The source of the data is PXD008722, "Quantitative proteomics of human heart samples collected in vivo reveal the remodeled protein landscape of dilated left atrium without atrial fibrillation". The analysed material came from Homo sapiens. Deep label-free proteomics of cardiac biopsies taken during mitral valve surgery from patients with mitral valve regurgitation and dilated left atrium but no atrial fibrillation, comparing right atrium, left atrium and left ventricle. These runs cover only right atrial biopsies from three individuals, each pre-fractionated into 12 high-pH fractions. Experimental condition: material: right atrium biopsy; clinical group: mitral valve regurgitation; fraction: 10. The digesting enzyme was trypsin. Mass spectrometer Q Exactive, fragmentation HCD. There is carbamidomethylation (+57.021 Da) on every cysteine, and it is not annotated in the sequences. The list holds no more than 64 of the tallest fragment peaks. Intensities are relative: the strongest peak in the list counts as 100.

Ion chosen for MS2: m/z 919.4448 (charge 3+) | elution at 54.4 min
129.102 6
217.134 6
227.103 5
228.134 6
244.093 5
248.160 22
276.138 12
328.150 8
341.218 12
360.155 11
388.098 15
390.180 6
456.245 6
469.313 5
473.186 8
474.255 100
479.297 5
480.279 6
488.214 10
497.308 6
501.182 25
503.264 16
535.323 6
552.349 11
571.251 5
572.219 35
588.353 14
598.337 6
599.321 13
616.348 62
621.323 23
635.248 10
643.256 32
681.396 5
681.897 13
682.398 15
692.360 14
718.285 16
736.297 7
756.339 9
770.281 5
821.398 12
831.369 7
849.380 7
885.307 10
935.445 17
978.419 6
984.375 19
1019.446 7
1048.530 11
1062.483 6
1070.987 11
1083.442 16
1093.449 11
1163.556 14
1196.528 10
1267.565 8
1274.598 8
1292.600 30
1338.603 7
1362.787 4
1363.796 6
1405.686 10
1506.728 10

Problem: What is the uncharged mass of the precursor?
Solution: 2755.313 Da [(m/z − 1.00728) × 3].

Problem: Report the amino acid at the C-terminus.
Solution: The residue is lysine (K).

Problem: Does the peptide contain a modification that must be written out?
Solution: Yes, modified as follows: oxidation on M1 and oxidation on M10.

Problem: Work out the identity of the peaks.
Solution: 248.160 is y2; 474.255 is y4; 621.323 is y5; 692.360 is y6; 821.398 is y7; 935.445 is y8; 1048.530 is y9; 1163.556 is y10; 1292.600 is y11; 1405.686 is y12; 1506.728 is y13; 1070.987 is y18++; 276.138 is b2; 390.180 is b3; 503.264 is b4; 616.348 is b5; 129.102 is y1-H2O; 456.245 is y4-H2O; 1274.598 is y11-H2O; 1062.483 is y18-NH3++; 552.349 is b5-CH4SO; 598.337 is b5-H2O; 599.321 is b5-NH3; 588.353 is a5; 227.103 is int PE; 228.134 is int NL; 244.093 is int DQ; 328.150 is int PET; 341.218 is int NLI; 360.155 is int PFD; 469.313 is int KNLI; 488.214 is int PFDQ; 635.248 is int PFDQM[Oxidation]; 736.297 is int PFDQM[Oxidation]T

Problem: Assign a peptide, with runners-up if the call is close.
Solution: M[Oxidation]KNLIPFDQM[Oxidation]TIEDLNEAFPETK (prob. 0.99)

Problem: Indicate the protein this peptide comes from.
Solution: ATP synthase peripheral stalk subunit d, mitochondrial (ATP5PD, O75947), residues 122 to 144.

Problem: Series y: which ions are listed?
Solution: y2, y4, y5, y6, y7, y8, y9, y10, y11, y12, y13 and y18.

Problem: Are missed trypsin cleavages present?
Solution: Cleavage did not occur after K2; the total is 1.

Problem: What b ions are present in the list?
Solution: b2, b3, b4 and b5.